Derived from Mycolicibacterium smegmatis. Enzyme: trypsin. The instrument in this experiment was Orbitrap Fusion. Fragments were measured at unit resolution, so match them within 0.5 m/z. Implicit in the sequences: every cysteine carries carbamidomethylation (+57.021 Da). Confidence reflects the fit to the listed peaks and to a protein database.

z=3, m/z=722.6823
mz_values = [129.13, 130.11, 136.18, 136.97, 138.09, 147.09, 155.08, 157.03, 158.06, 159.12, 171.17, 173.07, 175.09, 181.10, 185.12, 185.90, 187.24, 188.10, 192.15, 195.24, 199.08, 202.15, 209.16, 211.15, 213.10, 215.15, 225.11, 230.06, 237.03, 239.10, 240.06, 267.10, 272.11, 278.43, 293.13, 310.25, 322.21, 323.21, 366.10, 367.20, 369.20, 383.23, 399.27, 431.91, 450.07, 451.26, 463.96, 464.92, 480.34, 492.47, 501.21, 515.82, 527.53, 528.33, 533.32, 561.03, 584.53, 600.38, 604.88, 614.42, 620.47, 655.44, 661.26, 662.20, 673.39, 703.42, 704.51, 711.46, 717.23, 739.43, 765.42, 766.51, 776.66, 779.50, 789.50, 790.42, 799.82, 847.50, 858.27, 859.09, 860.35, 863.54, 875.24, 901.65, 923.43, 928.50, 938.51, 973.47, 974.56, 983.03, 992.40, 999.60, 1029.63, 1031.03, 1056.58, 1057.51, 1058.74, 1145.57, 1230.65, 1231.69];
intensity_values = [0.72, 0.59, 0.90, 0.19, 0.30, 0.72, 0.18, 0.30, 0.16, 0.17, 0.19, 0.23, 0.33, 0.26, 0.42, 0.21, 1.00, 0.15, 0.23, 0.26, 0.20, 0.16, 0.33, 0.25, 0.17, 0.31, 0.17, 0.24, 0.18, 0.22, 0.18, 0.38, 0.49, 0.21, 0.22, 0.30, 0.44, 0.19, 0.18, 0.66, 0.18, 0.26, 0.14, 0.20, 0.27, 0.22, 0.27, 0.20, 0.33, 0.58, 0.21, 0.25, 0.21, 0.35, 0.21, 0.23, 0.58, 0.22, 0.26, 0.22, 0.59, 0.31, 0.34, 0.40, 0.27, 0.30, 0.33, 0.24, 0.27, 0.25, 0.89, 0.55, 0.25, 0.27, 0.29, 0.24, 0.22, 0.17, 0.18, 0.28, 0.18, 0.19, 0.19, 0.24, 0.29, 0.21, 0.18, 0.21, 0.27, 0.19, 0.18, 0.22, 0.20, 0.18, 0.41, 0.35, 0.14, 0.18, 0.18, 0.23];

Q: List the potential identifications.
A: IAHEYMIDHGAYPSTLGYK (very strong)

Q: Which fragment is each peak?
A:
147.09 → y1
310.25 → y2
367.20 → y3
480.34 → y4
765.42 → y7
383.23 → y7++
928.50 → y8
999.60 → y9
1056.58 → y10
711.46 → y13++
185.12 → b2
322.21 → b3
973.47 → b8
584.53 → b10++
129.13 → y1-H2O
293.13 → y2-NH3
136.18 → immonium Y
766.51 → y7 isotope
1057.51 → y10 isotope

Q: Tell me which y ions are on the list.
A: y1, y2, y3, y4, y7, y8, y9, y10 and y13.

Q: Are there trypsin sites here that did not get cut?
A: No missed cleavages.